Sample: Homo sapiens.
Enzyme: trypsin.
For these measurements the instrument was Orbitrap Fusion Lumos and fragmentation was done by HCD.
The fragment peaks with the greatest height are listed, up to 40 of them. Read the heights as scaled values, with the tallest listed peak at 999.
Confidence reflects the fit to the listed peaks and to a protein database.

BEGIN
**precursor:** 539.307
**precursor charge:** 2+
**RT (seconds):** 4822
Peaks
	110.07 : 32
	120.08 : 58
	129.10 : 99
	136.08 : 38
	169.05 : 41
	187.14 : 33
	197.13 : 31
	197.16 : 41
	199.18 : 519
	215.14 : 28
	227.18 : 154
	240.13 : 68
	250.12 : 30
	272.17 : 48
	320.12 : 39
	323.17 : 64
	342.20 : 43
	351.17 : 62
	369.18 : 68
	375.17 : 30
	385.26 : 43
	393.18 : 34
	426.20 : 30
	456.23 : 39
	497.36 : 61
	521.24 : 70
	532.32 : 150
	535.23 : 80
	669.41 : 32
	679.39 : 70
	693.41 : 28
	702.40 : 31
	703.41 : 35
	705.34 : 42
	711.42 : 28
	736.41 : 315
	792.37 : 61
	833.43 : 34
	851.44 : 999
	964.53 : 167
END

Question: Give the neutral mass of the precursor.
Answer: Take the m/z, subtract 1.00728, multiply what remains by 2, and you get 1076.599 Da.

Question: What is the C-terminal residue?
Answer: The residue is proline (P).

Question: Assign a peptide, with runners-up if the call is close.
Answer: LLDGFFIRP
ID confidence: 99%

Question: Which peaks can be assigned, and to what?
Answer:
120.08,Imm-F
199.18,a2
227.18,b2
272.17,y2
320.12,internal DGF
342.20,b3
385.26,y3
532.32,y4
679.39,y5
736.41,y6
833.43,y7-H2O
851.44,y7
964.53,y8

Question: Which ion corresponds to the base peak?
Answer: m/z 851.44, ion y7, the last 7 residues (DGFFIRP), charge 1+.

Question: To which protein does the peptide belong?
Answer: E3 ubiquitin-protein ligase NEDD4 (NEDD4, P46934), residues 1070 to 1078 (not unique: other genes encoding it, 1).